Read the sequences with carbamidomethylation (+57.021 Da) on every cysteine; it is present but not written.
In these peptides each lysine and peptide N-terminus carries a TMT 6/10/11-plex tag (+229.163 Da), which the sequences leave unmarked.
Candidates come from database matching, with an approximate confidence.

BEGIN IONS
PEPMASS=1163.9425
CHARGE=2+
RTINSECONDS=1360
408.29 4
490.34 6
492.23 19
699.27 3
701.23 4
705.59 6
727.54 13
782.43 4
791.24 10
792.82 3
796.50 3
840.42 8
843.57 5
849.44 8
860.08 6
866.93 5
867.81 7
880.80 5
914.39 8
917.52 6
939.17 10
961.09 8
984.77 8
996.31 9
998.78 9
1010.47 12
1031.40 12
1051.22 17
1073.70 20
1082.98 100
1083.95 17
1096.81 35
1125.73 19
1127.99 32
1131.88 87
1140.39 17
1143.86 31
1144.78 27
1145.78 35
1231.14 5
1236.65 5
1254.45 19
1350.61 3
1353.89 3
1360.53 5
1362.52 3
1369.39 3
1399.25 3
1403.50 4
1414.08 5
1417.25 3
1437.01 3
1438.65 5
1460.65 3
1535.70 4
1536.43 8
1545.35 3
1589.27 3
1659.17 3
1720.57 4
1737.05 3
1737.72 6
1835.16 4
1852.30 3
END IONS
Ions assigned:
ion	m/z
y10	1254.45
y4	492.23
b5	791.24
y8	996.31
y12	1536.43
y7-H2O	849.44
b2	490.34
b13-H3PO4	1737.72
y12-H3PO4	1438.65
b12	1720.57
y11	1369.39
b10-H3PO4	1362.52
b10	1460.65
Top candidate: M[+15.9949]LGEDS[+79.9663]DEEEEMDTSER
Confidence in the match: confident
Next best: none
Chemical formula: C84[13C]4H141N21[15N]O45PS2
Error: -0.0 ppm
Intensity explained: 14%
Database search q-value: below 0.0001
From protein: Kanadaptin (SLC4A1AP, Q9BWU0)
Protein positions: 253-269
Organism: Homo sapiens
Precursor neutral mass: 2325.870 Da

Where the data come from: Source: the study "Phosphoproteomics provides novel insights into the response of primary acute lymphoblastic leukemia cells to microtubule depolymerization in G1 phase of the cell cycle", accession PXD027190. This sample is of Homo sapiens origin. The sample: strain: ALL-5 primary acute lymphoblastic leukemia cells; material: cells (G1 phase, elutriated); health: acute lymphoblastic leukemia; medium: Iscove's Modified Dulbecco's Medium with supplements; extract: phosphopeptide enriched (TiO2 and Fe-NTA). The protease here was trypsin. Note that the instrument was Orbitrap Fusion Lumos. Fragments were measured at unit resolution, so match them within 0.5 m/z.